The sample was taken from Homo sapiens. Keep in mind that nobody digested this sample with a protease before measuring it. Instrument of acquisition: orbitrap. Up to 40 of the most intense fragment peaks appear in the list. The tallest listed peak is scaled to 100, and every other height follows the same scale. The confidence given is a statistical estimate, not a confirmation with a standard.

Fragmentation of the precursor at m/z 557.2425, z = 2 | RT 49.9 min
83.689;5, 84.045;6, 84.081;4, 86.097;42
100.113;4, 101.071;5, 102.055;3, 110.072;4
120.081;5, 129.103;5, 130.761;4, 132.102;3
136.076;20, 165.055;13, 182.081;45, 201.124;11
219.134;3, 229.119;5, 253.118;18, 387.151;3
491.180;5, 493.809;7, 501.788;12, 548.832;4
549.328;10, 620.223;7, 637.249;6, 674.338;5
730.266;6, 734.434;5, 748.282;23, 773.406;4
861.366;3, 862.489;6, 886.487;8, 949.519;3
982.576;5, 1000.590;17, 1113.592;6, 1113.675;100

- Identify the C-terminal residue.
  Tyrosine, written Y.

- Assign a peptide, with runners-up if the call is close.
  1. MTEEEQIAY, 99%

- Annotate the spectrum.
  - 84.05: immonium E-H2O
- 86.10: immonium L/I
- 101.07: immonium Q
- 102.06: immonium E
- 136.08: immonium Y
- 182.08: y1
- 253.12: y2
- 387.15: int. EEQ
- 491.18: b4
- 620.22: b5
- 730.27: b6-H2O
- 748.28: b6
- 861.37: b7
Probable co-eluting peptide: DILVRHQSF, 2+, precursor 557.80. Ions: b2 229.12, y5 674.34, b6 734.43, y6 773.41, b7 862.49, y7 886.49, b8 949.52